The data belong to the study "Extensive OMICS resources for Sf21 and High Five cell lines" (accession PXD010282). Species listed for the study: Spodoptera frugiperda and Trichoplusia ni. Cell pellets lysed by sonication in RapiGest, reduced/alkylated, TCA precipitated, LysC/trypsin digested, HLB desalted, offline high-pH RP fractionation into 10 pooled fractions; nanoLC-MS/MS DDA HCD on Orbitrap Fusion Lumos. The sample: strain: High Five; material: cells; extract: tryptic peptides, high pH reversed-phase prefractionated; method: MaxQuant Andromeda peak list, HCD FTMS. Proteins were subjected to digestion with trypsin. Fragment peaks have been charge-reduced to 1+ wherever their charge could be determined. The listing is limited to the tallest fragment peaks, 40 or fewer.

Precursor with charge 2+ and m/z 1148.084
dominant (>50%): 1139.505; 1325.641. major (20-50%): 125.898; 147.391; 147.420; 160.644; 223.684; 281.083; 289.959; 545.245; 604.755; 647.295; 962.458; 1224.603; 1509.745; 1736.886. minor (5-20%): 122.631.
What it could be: {"ISTEQVQALTYVEEESEIVK": "90%"}
Formula: C100H163N23O38
Calculated monoisotopic mass: 2294.1529 Da
Matched intensity: 39%
Organism: Trichoplusia ni
Precursor neutral mass: 2294.153 Da
Fragment assignments: 962.458 -> y(8); 1224.603 -> y(10); 1325.641 -> y(11); 1509.745 -> y(13); 1736.886 -> y(15)